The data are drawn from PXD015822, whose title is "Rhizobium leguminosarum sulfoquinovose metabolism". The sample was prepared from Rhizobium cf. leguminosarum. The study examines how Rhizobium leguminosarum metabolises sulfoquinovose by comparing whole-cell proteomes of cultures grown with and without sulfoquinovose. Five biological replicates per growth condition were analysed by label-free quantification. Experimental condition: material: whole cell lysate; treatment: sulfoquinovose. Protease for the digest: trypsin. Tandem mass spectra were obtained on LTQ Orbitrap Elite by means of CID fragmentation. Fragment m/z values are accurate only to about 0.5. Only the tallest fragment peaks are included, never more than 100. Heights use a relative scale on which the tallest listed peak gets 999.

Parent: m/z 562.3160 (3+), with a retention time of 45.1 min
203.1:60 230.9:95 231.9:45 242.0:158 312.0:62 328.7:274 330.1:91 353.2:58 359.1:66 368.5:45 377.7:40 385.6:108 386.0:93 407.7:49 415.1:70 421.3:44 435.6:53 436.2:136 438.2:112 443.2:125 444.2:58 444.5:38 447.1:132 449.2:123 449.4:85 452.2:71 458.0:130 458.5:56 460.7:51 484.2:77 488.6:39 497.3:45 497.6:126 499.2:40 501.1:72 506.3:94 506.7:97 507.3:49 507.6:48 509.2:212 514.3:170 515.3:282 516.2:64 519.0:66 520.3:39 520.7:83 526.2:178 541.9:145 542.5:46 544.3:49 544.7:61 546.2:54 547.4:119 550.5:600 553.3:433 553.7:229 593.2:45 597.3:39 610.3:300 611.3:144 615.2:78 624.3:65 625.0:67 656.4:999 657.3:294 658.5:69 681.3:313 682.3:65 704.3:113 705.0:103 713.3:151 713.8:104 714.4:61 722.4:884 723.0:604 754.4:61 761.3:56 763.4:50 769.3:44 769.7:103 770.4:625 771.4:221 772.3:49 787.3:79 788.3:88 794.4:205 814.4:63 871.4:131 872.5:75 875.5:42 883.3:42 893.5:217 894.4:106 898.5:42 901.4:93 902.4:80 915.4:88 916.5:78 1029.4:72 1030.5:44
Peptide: LKPVDC(cam)TTNPSIVLK
Est. probability: 99%
Cleavages seen: 8 of 14
Precursor neutral mass: 1683.926 Da
Stretches of unproven order: L1-K2, P3-V4, C6-T7, P10-I12, V13-L14
Peak labels: y6 2+ at 328.7, y3 at 359.1, y7 2+ at 385.6, b7 2+ at 407.7, y8 2+ at 436.2, b4 at 438.2, b8-H2O 2+ at 449.2, b8 2+ at 458.0, b9-H2O 2+ at 506.3, b9 2+ at 515.3, b5 at 553.3, y11 2+ at 624.3, y6 at 656.4, y6 13C at 657.3, b13-H2O 2+ at 704.3, b6 or b13 2+ at 713.3, y13 2+ at 722.4, b14 2+ at 769.7, y7 at 770.4, y7 13C at 771.4, b7 at 814.4, y8 at 871.4, y8 13C at 872.5, b8 at 915.4, b9 at 1029.4, b9 13C at 1030.5